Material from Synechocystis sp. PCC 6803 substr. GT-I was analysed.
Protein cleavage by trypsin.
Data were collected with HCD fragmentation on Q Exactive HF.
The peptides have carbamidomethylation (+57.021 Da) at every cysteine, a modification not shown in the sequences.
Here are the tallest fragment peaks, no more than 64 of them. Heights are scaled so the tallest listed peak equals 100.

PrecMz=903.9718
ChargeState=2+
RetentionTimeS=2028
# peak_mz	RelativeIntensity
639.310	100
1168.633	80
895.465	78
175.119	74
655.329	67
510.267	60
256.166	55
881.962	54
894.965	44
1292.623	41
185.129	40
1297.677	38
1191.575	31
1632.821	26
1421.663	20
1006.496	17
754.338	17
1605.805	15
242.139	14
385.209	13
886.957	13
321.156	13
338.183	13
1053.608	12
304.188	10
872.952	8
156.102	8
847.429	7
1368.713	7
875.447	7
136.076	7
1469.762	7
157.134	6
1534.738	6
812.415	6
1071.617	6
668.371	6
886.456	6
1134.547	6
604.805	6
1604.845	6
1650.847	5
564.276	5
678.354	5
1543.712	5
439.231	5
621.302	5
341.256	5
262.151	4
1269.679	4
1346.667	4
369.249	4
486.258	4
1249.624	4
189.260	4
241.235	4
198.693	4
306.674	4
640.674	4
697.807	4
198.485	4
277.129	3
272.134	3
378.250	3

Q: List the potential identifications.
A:
1. IAALETGQLRDEATYR, 0.99

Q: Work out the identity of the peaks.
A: 175.119 is y(1)+; 338.183 is y(2)+; 439.231 is y(3)+; 510.267 is y(4)+; 639.310 is y(5)+; 754.338 is y(6)+; 604.805 is y(10)++; 655.329 is y(11)++; 847.429 is y(15)++; 185.129 is b(2)+; 256.166 is b(3)+; 369.249 is b(4)+; 1053.608 is b(10)+; 1168.633 is b(11)+; 1297.677 is b(12)+; 1368.713 is b(13)+; 1469.762 is b(14)+; 1632.821 is b(15)+; 321.156 is y(2)-NH3+; 621.302 is y(5)-H2O+; 1006.496 is y(8)-NH3+; 1134.547 is y(9)-NH3+; 1191.575 is y(10)-NH3+; 1292.623 is y(11)-NH3+; 1421.663 is y(12)-NH3+; 1534.738 is y(13)-NH3+; 157.134 is a(2)+; 341.256 is a(4)+; 1269.679 is a(12)+; 894.965 is prec-H2O++; 895.465 is prec-NH3++; 272.134 is RD internal; 385.209 is AALE internal; 136.076 is immonium Y

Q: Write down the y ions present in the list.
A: y1, y2, y3, y4, y5, y6, y10, y11 and y15.